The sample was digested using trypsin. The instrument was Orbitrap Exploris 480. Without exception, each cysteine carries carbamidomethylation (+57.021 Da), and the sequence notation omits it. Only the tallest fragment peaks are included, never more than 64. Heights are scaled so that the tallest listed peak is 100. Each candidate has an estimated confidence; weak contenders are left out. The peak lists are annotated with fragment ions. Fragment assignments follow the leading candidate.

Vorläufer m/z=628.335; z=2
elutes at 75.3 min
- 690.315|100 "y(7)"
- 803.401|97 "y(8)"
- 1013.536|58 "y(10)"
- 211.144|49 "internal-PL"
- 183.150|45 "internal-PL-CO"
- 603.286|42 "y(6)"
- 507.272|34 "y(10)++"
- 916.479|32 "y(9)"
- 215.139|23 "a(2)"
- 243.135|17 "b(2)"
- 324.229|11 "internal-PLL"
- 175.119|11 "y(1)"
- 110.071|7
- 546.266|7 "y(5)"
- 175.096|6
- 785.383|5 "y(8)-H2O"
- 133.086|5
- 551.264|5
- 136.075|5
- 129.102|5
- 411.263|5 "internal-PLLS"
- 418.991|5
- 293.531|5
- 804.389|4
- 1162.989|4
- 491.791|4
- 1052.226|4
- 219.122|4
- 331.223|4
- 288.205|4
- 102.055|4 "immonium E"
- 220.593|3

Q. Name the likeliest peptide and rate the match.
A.
1. LEPLLSGGGQER	high, 99%